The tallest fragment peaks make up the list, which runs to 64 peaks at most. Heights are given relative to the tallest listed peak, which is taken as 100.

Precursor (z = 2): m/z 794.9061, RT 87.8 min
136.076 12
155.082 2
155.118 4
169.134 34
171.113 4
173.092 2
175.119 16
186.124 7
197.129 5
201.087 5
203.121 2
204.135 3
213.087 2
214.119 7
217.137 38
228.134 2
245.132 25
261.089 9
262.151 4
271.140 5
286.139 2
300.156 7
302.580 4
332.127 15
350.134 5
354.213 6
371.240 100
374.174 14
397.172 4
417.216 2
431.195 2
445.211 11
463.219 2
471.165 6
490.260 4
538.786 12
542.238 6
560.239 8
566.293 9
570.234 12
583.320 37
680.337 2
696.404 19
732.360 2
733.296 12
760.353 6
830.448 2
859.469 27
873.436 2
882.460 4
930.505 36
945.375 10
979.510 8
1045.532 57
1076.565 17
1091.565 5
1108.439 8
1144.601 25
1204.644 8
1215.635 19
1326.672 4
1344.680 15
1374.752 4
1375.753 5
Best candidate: LMEAVDAYIPDPVR
Assignment confidence: 0.99
PTMs: none
Monoisotopic mass: 1587.7967 Da
Error: +0.6 ppm
Protein: Elongation factor Tu (KK1_009901, A0A151TUE2)
Location: 248-261
Measured neutral mass: 1587.798 Da
Order not fixed by the main ion series: L1-M2, P10-D11, P12-V13
Fragment assignments:
136.076 12 Y immonium
155.082 2 ?
155.118 4 ?
169.134 34 internal PV-CO
171.113 4 internal AV
173.092 2 internal EA-CO
175.119 16 y1
186.124 7 ?
197.129 5 internal PV
201.087 5 internal EA
203.121 2 ?
204.135 3 ?
213.087 2 internal PD
214.119 7 ?
217.137 38 a2
228.134 2 ?
245.132 25 b2
261.089 9 internal ME
262.151 4 ?
271.140 5 ?
286.139 2 internal AVD
300.156 7 internal EAV
302.580 4 ?
332.127 15 internal MEA
350.134 5 internal DAY
354.213 6 y3-NH3
371.240 100 y3
374.174 14 b3
397.172 4 ?
417.216 2 a4
431.195 2 internal MEAV
445.211 11 b4
463.219 2 internal DAYI
471.165 6 ?
490.260 4 ?
538.786 12 ?
542.238 6 ?
560.239 8 ?
566.293 9 y5-NH3
570.234 12 ?
583.320 37 y5
680.337 2 ?
696.404 19 y6
732.360 2 ?
733.296 12 ?
760.353 6 ?
830.448 2 ?
859.469 27 y7
873.436 2 ?
882.460 4 ?
930.505 36 y8
945.375 10 ?
979.510 8 ?
1045.532 57 y9
1076.565 17 ?
1091.565 5 ?
1108.439 8 ?
1144.601 25 y10
1204.644 8 ?
1215.635 19 y11
1326.672 4 y12-H2O
1344.680 15 y12
1374.752 4 ?
1375.753 5 ?

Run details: Source species: Cajanus cajan. The sample: material: leaf. Digest: trypsin. The spectra were recorded on Q Exactive HF.